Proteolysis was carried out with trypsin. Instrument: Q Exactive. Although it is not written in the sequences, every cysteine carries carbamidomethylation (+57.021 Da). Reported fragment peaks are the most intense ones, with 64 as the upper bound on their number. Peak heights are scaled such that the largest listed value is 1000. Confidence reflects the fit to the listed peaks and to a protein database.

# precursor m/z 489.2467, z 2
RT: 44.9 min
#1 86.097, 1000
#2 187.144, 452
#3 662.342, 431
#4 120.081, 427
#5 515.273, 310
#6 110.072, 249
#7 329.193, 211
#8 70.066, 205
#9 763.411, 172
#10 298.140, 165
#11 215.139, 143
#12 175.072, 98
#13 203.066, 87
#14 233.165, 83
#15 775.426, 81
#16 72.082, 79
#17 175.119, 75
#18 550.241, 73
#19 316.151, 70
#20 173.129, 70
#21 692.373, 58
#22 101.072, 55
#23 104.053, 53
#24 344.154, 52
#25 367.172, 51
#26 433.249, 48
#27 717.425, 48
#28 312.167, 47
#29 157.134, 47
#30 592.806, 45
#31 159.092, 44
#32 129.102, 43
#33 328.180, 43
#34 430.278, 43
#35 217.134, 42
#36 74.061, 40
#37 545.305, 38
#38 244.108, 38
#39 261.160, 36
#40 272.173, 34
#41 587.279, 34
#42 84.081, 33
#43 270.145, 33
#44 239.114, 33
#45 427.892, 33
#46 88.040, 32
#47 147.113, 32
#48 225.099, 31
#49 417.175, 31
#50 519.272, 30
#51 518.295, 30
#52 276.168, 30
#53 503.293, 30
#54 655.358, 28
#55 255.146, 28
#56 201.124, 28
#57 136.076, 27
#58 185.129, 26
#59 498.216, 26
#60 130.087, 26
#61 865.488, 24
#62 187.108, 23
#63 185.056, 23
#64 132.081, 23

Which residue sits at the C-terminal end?
It is arginine (R).

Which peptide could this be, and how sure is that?
DSIFWGPR [99%]

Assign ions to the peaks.
175.119 = y(1), 272.173 = y(2), 329.193 = y(3), 515.273 = y(4), 662.342 = y(5), 775.426 = y(6), 203.066 = b(2), 316.151 = b(3), 255.146 = y(2)-NH3, 312.167 = y(3)-NH3, 185.056 = b(2)-H2O, 298.140 = b(3)-H2O, 88.040 = a(1), 175.072 = a(2), 173.129 = int SI-CO, 201.124 = int SI, 233.165 = int IF-CO, 244.108 = int WG, 261.160 = int IF, 70.066 = immonium P, 86.097 = immonium L/I, 120.081 = immonium F, 159.092 = immonium W

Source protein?
Glycosyltransferase (GPY51_00300, A0A6L9JIB6), residues 150 to 157; it is shared, with other genes numbering 1.